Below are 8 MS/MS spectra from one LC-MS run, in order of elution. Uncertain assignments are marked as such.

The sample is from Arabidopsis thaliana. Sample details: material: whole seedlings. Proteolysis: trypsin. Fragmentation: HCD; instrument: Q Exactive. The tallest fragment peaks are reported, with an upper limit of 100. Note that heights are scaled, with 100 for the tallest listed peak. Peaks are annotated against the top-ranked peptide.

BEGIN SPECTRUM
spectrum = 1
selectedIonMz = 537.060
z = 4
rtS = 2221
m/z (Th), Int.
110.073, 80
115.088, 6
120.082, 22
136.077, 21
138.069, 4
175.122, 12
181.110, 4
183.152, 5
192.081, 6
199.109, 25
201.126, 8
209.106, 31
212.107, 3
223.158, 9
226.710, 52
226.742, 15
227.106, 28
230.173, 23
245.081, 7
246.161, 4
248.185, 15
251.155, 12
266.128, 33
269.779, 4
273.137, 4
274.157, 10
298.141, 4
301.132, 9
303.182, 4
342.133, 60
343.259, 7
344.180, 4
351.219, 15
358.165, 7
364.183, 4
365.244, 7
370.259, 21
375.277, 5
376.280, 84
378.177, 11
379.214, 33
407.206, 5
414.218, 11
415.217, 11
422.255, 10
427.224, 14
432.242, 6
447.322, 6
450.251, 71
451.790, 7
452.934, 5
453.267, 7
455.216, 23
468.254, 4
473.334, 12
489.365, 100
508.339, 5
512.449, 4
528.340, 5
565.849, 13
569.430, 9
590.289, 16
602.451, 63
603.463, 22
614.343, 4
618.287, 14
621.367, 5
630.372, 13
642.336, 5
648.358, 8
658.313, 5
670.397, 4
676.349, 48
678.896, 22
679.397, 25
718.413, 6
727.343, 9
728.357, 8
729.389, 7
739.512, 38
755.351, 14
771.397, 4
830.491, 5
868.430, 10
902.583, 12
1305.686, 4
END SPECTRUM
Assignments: {"y1": 376.280, "y2": 489.365, "y3": 602.451, "y4": 739.512, "y4^2": 370.259, "y5": 902.583, "y5^2": 451.790, "y6^2": 508.339, "y7^2": 565.849, "y8^2": 630.372, "y9^2": 678.896, "y9^3": 452.934, "b2": 209.106, "b3": 266.128, "b4": 379.214, "b5": 450.251, "b6^2": 274.157, "b7": 676.349, "y8-H2O^2": 621.367, "b5-H2O": 432.242, "a2": 181.110, "a4": 351.219, "a5": 422.255, "a7": 648.358, "internal PE-CO": 199.109, "internal HL-CO": 223.158, "internal PE": 227.106, "internal ED": 245.081, "internal HL": 251.155, "internal YH-CO": 273.137, "internal APE": 298.141, "internal YH": 301.132, "internal PED": 342.133, "internal EDL": 358.165, "internal LYH": 414.218, "internal IPED": 455.216, "internal PEDLY": 618.287, "internal PEDLYH": 755.351, "Imm-H": 110.073, "Imm-Y": 136.077, "intact tag": 230.173, "y9^3 iso1": 453.267, "y3 iso1": 603.463, "y9^2 iso1": 679.397}
Proposed peptide: AHGLAPEIPEDLYHLIK(+229.16) [99%]
Theoretical neutral mass: 2144.1833 Da
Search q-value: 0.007

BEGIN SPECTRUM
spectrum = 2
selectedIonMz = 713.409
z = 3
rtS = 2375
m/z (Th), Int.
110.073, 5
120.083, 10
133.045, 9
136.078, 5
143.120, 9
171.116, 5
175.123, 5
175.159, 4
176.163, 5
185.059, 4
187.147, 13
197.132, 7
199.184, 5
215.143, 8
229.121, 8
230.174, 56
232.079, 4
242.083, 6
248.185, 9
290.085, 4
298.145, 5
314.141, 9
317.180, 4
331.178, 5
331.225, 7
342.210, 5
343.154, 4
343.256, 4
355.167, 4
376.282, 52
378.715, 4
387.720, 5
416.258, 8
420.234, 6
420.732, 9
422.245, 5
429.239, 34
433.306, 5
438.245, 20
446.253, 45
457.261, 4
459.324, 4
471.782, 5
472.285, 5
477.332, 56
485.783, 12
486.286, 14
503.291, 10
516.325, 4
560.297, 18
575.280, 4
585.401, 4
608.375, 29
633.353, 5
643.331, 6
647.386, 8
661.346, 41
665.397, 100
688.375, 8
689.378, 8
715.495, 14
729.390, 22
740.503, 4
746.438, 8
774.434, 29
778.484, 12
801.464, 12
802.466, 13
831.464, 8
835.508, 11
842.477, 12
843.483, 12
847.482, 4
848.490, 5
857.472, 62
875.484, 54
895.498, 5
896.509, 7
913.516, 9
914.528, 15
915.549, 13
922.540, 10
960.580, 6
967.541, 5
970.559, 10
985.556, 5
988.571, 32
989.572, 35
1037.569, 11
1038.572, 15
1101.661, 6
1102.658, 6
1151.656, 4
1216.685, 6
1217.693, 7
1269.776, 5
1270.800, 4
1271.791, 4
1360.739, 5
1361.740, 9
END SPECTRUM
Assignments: {"y1": 376.282, "y2": 477.332, "y3": 608.375, "y4": 665.397, "y5": 778.484, "y6": 835.508, "y7": 922.540, "y8": 1037.569, "b1": 331.225, "b2": 446.253, "b3": 560.297, "b4": 661.346, "b5": 774.434, "b6": 875.484, "b7": 988.571, "b8": 1101.661, "b9": 1216.685, "b11": 1360.739, "y2-H2O": 459.324, "y4-H2O": 647.386, "y15-H2O^2": 895.498, "b4-H2O": 643.331, "b6-H2O": 857.472, "b7-H2O": 970.559, "a4": 633.353, "a5": 746.438, "a6": 847.482, "a7": 960.580, "internal GI-CO": 143.120, "internal GI": 171.116, "internal TL-CO": 187.147, "internal TL-H2O": 197.132, "internal TL": 215.143, "internal ID": 229.121, "internal IID": 342.210, "internal IIDS": 429.239, "intact tag": 230.174, "b7 iso1": 989.572, "b8 iso1": 1102.658, "b9 iso1": 1217.693}
Proposed peptide: (+229.16)-TN(+0.98)NTLTIIDSGIGMTK(+229.16) [95%]; or (+229.16)-TNN(+0.98)TLTIIDSGIGMTK(+229.16) [5%]
Theoretical neutral mass: 2137.1706 Da
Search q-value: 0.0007

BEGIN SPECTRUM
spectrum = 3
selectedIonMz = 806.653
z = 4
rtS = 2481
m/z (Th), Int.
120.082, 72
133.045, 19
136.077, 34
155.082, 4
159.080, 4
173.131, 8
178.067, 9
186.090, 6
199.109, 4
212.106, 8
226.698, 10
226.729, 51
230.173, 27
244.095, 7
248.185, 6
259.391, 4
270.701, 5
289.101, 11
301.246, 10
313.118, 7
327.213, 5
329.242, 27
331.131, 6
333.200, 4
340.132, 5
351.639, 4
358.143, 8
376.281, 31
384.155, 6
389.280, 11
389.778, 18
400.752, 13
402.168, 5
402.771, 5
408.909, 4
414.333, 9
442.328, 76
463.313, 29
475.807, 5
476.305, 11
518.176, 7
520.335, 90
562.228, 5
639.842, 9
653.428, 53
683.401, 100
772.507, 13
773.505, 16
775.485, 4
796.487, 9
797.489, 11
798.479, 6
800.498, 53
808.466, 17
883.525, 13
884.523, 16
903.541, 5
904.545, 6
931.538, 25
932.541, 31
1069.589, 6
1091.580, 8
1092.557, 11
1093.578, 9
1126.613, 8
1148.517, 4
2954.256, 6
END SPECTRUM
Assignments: {"y1": 376.281, "y2": 463.313, "y3": 520.335, "y4": 683.401, "y5": 796.487, "y6": 883.525, "y8": 1069.589, "y9": 1126.613, "b1": 329.242, "b2": 442.328, "b4": 653.428, "b5": 800.498, "b6": 931.538, "b7": 1091.580, "y4-H2O^2": 333.200, "a1": 301.246, "a2": 414.333, "a5": 772.507, "a6": 903.541, "internal GT": 159.080, "internal QG": 186.090, "internal PN": 212.106, "internal AGN(+0.98)": 244.095, "internal C(+57.02)Q": 289.101, "internal GN(+0.98)GT": 331.131, "internal QGGD": 358.143, "Imm-F": 120.082, "Imm-C(cam)": 133.045, "Imm-Y": 136.077, "intact tag": 230.173, "a6 iso1": 904.545}
Proposed peptide: (+229.16)-VIPNFMC(+57.02)QGGDFTAGN(+0.98)GTGGESIYGSK(+229.16) [80%]; or (+229.16)-VIPNFMC(+57.02)QGGDFTAGNGTGGESIYGSK(+229.16) picked at isotope +1 [5%]
Protein: Peptidyl-prolyl cis-trans isomerase CYP18-3 (CYP18-3, P34790)
Position in protein: 63-89

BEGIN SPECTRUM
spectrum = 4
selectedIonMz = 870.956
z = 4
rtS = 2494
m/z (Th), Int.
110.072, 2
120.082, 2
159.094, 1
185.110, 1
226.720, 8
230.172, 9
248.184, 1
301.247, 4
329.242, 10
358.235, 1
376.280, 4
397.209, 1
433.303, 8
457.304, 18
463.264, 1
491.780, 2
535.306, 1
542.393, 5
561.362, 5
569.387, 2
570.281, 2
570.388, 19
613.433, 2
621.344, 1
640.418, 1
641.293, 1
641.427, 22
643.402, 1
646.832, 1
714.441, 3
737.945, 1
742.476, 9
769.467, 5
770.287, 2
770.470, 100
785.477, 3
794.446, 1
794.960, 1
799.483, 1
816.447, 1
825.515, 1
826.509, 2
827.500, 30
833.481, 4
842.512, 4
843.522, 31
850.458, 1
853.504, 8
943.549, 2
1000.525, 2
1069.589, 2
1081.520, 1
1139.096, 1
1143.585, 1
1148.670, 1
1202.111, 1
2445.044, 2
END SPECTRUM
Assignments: {"y1": 376.280, "y2": 433.303, "y3": 561.362, "y6": 833.481, "b1": 358.235, "b4": 643.402, "b5": 714.441, "b6": 785.477, "b7": 842.512, "b8": 943.549, "b19^2": 1081.520, "b21^2": 1202.111, "y6-NH3": 816.447, "b10-NH3": 1143.585, "Imm-H": 110.072, "intact tag": 230.172, "b7 iso1": 843.522}
Proposed peptide: (+229.16)-QAITAAGTGC(+57.02)MAALDAEHYLQEIGSQQGK(+229.16) picked at isotope +3 [80%]; or (+229.16)-QAITAAGTGC(+57.02)MAALDAEHYLQ(+0.98)EIGSQQGK(+229.16) picked at isotope +2 [5%]

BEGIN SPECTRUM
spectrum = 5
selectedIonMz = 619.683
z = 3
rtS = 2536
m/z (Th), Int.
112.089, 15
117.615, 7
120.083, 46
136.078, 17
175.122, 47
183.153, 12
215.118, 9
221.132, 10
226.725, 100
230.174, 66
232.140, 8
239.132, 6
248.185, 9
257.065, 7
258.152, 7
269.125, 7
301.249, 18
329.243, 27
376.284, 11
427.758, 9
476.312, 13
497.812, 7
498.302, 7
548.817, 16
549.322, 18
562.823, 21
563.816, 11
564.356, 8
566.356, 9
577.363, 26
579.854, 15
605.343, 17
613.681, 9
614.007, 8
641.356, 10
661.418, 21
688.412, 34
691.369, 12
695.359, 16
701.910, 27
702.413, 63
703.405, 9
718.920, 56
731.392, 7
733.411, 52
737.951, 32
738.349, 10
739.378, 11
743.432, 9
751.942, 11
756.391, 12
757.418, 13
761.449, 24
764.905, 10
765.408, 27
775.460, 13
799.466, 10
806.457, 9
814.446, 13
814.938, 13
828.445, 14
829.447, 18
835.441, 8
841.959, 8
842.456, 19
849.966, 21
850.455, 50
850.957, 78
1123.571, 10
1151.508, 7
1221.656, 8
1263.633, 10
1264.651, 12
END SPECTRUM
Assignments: {"y1": 175.122, "y2": 232.140, "y5": 549.322, "y7": 733.411, "y13^2": 691.369, "y14^2": 764.905, "b1": 329.243, "b2": 476.312, "b3": 577.363, "b5": 761.449, "y2-NH3": 215.118, "y14-NH3^2": 756.391, "b5-H2O": 743.432, "a1": 301.249, "parent-H2O^3": 613.681, "parent-NH3^3": 614.007, "Imm-R-NH3": 112.089, "Imm-F": 120.083, "intact tag": 230.174}
Proposed peptide: (+229.16)-VFTPSVIEPSFGIGR with a sodium ion in place of a proton (+21.982 Da) (unlocalised) [90%]

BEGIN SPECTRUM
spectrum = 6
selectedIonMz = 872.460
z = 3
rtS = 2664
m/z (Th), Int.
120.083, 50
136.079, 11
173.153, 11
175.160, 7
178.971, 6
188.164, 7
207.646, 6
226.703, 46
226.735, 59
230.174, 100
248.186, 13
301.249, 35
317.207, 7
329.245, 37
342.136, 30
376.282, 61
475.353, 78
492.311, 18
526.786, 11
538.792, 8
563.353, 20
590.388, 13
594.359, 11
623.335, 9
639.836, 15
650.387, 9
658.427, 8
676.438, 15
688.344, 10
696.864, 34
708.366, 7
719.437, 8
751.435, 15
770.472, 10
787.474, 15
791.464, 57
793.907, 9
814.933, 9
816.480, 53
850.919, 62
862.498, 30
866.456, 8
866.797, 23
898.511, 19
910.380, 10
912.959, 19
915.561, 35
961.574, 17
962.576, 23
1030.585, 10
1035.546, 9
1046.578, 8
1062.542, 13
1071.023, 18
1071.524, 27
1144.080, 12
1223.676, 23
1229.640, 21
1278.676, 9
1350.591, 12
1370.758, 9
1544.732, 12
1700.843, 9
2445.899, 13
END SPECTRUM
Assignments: {"y1": 376.282, "y2": 475.353, "y3": 590.388, "y4": 719.437, "y5": 816.480, "y6": 915.561, "y7^2": 526.786, "y9": 1278.676, "y9^2": 639.836, "y10^2": 696.864, "y14^2": 912.959, "y17^2": 1062.542, "y18^2": 1144.080, "b1": 329.245, "b2": 492.311, "b3": 563.353, "b4": 676.438, "b5": 791.464, "b6": 862.498, "b7": 961.574, "b9": 1223.676, "b13": 1700.843, "y6-NH3": 898.511, "y7-NH3": 1035.546, "y10-NH3^2": 688.344, "b4-H2O": 658.427, "a1": 301.249, "parent-H2O^3": 866.456, "parent-NH3^3": 866.797, "internal PED": 342.136, "Imm-F": 120.083, "Imm-Y": 136.079, "intact tag": 230.174}
Proposed peptide: (+229.16)-VYALDAVFDNPEDVPEDVK(+229.16) with a sodium ion in place of a proton (+21.982 Da) (unlocalised) [90%]

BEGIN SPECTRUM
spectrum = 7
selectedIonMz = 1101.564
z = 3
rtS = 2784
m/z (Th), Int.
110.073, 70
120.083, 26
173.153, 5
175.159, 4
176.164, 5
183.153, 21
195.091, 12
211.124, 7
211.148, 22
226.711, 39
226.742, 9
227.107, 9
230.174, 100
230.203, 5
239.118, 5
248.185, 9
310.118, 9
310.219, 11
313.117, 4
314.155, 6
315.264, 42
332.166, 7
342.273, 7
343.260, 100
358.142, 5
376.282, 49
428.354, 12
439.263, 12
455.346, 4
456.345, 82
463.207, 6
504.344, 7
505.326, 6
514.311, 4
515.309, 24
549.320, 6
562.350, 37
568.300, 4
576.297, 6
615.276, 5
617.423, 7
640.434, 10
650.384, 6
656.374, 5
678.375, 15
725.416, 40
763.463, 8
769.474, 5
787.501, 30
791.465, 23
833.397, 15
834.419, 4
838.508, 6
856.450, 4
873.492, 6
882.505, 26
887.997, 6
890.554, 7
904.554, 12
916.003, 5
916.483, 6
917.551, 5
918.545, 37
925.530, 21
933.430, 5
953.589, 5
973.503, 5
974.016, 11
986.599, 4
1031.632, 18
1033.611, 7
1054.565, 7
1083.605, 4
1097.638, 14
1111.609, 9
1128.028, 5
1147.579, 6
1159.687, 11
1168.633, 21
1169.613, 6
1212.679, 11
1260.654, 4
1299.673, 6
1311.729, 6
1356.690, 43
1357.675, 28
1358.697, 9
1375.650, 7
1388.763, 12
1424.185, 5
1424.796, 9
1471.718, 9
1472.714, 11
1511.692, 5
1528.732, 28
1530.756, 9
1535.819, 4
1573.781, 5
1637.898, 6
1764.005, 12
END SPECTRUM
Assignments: {"y1": 376.282, "y2": 505.326, "y3": 562.350, "y4": 725.416, "y5": 838.508, "y6": 925.530, "y7": 1054.565, "y8": 1111.609, "y9": 1168.633, "y10": 1299.673, "y11": 1356.690, "y12": 1471.718, "y13": 1528.732, "y14^2": 833.397, "b1": 343.260, "b2": 456.345, "b4": 640.434, "b5": 787.501, "b6": 918.545, "b7": 1031.632, "b8": 1159.687, "b11": 1388.763, "b12": 1535.819, "b15^2": 916.003, "b16^2": 973.503, "y9-NH3^2": 576.297, "y13-NH3": 1511.692, "a1": 315.264, "a2": 428.354, "a6": 890.554, "internal IP-CO": 183.153, "internal HG": 195.091, "internal TH-CO": 211.124, "internal IP": 211.148, "internal TH": 239.118, "internal HGN(+0.98)": 310.118, "internal PSF-H2O": 314.155, "internal PSF": 332.166, "internal QGGD": 358.142, "internal PSFM": 463.207, "Imm-H": 110.073, "Imm-F": 120.083, "intact tag": 230.174, "b16^2 iso1": 974.016, "y11 iso1": 1357.675, "y11 iso2": 1358.697, "y12 iso1": 1472.714}
Proposed peptide: (+229.16)-IIPSFMLQGGDFTHGN(+0.98)GMGGESIYGEK(+229.16) picked at isotope +1 [90%]
Theoretical neutral mass: 3300.6201 Da
Protein: Peptidyl-prolyl cis-trans isomerase CYP20-1 (CYP20-1, Q9SP02)
Position in protein: 94-120

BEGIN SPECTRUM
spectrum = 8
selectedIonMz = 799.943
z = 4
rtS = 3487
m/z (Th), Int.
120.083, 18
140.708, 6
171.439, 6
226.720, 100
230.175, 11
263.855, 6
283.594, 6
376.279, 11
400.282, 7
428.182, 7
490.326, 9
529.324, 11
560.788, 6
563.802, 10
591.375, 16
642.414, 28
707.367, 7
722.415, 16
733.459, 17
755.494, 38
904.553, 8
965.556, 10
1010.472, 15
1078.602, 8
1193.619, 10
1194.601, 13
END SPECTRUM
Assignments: {"y1": 376.279, "y2": 490.326, "y3": 591.375, "y4": 722.415, "y7": 965.556, "b2": 400.282, "b3": 529.324, "b4": 642.414, "b5": 755.494, "internal PSEN": 428.182, "Imm-F": 120.083, "intact tag": 230.175}
Proposed peptide: (+229.16)-GLELIPSENFTSVSVMQAVGSVMTNK(+229.16) [90%]
Theoretical neutral mass: 3195.6925 Da
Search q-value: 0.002